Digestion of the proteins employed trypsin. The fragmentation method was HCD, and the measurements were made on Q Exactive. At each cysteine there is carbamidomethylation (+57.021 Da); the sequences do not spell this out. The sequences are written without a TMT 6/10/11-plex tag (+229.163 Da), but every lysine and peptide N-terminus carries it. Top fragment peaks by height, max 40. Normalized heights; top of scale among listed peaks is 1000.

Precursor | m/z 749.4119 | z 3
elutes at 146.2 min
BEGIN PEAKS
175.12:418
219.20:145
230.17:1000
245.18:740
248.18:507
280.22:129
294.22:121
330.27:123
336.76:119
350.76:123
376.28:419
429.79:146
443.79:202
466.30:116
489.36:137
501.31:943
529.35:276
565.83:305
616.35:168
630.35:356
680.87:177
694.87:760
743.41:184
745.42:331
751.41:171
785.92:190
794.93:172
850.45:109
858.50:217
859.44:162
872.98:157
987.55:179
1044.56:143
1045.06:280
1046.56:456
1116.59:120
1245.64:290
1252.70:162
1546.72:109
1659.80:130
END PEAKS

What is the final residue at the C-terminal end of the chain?
That is arginine (R).

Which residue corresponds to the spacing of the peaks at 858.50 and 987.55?
The step is 129.05; glutamate (E) has residue mass 129.04 and matches it.

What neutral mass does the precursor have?
2245.214 Da = 3 × (m/z − 1.00728).

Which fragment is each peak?
175.12 [y1+], 230.17 [cleaved tag], 294.22 [b1++], 350.76 [b2++], 443.79 [b4++], 501.31 [b5++], 529.35 [y4+], 565.83 [b6++], 630.35 [b7++], 694.87 [b8++], 743.41 [precursor-H2O+++], 745.42 [y6+], 751.41 [b9++], 785.92 [b10-H2O++], 794.93 [b10++], 850.45 [b11-H2O++], 858.50 [y7+], 859.44 [b11++], 987.55 [y8+], 1116.59 [y9+], 1245.64 [y10+], 1546.72 [y13+], 1659.80 [y14+]

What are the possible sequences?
{"KLGEDEEELSELQLR": "confident"}

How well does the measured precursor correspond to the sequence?
Calculated m/z: 749.4142; error: -3.1 ppm.

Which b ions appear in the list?
b1, b2, b4, b5, b6, b7, b8, b9, b10 and b11.